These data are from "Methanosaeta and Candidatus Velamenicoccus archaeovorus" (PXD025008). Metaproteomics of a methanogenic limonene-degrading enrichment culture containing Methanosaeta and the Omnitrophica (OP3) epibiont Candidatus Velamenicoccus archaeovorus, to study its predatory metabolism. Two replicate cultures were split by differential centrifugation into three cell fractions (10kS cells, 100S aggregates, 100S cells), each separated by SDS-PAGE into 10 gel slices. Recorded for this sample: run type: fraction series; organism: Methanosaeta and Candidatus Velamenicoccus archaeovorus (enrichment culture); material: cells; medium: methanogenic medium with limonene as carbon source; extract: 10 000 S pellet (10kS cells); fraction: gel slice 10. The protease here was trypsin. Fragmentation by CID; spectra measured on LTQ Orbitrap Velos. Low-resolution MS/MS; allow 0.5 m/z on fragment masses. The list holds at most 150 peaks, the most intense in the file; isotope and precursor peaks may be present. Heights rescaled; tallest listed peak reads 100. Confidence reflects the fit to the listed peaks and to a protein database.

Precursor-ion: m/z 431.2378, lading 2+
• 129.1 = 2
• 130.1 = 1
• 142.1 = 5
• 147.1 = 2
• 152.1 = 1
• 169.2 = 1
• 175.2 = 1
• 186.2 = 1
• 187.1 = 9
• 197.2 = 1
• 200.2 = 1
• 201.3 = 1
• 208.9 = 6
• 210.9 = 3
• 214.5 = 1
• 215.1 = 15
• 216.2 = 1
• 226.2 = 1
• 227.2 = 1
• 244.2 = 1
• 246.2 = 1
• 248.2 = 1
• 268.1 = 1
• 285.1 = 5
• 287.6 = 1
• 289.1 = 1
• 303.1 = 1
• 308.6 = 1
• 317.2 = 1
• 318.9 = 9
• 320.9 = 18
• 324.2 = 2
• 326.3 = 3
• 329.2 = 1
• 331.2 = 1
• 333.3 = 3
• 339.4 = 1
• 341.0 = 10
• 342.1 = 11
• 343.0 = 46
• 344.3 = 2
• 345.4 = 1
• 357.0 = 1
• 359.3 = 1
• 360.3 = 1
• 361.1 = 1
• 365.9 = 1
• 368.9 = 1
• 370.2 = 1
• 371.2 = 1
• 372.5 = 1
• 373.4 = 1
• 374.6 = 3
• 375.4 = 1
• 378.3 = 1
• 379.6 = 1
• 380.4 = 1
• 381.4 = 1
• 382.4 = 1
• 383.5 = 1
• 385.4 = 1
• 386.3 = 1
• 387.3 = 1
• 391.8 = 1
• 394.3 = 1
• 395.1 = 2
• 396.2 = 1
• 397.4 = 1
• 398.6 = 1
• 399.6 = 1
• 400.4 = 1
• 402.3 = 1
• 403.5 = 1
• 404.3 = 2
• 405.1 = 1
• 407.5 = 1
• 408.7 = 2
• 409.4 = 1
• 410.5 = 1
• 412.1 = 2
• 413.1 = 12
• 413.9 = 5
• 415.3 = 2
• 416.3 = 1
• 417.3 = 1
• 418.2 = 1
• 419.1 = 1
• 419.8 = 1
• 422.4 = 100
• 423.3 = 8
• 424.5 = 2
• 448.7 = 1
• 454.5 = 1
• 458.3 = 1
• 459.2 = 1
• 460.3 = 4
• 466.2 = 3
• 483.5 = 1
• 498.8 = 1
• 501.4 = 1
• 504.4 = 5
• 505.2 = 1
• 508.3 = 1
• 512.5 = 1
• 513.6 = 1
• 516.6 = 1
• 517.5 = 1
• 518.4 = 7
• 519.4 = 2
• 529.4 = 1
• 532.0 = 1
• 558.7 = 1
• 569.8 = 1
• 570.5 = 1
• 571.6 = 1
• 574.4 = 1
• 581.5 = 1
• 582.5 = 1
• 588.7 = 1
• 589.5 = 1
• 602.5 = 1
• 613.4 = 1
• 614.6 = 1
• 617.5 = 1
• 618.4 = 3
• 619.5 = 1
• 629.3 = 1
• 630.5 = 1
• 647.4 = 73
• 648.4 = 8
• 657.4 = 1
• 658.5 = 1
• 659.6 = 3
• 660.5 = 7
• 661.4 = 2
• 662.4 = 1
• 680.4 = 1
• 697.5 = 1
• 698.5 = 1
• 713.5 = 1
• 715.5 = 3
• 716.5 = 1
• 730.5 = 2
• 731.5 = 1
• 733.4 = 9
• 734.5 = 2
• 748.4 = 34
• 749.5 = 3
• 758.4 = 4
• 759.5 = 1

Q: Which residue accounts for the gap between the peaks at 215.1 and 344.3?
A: The gap amounts to 129.2; the matching residue is glutamate (E) at residue mass 129.0.

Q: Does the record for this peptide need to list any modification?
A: No, nothing to report.

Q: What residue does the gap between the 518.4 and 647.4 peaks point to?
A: It works out to 129.0, which fits glutamate (E) (residue mass 129.0).

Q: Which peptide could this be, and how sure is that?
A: ITENASVK
Chance of being right: 0.99

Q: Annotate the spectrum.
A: 187.1 -> a2+ | 215.1 -> b2+ | 326.3 -> b3-H2O+ | 333.3 -> y3+ | 344.3 -> b3+ | 422.4 -> p-H2O++ | 518.4 -> y5+ | 519.4 -> y5+ isotope | 647.4 -> y6+ | 648.4 -> y6+ isotope | 715.5 -> b7+ | 716.5 -> b7+ isotope | 730.5 -> y7-H2O+ | 731.5 -> y7-H2O+ isotope | 748.4 -> y7+ | 749.5 -> y7+ isotope